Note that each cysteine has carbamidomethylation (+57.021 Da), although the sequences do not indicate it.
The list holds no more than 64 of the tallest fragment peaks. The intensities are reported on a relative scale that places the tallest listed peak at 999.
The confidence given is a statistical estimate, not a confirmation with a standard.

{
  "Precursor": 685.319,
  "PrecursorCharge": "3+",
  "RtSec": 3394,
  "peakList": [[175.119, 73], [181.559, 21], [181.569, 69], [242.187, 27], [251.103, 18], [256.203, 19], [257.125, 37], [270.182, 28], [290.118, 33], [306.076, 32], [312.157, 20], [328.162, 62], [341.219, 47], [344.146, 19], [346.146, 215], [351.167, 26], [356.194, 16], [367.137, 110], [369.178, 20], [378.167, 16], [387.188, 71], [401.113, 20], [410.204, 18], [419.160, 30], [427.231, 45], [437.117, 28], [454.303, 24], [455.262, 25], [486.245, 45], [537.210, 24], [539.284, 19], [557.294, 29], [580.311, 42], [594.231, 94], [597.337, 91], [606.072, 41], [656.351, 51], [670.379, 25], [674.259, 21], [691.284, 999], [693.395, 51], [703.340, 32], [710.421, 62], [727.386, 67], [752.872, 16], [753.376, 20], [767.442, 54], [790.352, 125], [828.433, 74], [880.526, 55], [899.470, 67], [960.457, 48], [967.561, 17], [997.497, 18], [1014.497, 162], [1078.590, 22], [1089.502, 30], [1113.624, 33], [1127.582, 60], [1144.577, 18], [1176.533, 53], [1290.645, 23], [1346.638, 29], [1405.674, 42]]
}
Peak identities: y9+ (1014.497); y7+ (828.433); y1+ (175.119); y6+ (727.386); y8+ (899.470); y10+ (1127.582); y5+ (656.351); y4+ (486.245); y12+ (1405.674); y12++ (703.340); y11+ (1290.645); y13++ M+1 (753.376); y13++ (752.872)
Potential peptides:
1) ICEM[+15.9949]VDYIDATAK[+42.0106]SHSR 0.99
Chemical formula: C85H136N24O31S2
Backbone bonds with an ion: 11 of 16
Protein: ATP-dependent 6-phosphofructokinase subunit alpha (PFK1, P16861)
Observed mass: 2052.935 Da

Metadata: The sample derives from Saccharomyces cerevisiae. The sample: material: cells; medium: medium lacking leucine and uracil. The proteins underwent trypsin digestion. For these measurements the instrument was Orbitrap Eclipse and fragmentation was done by HCD.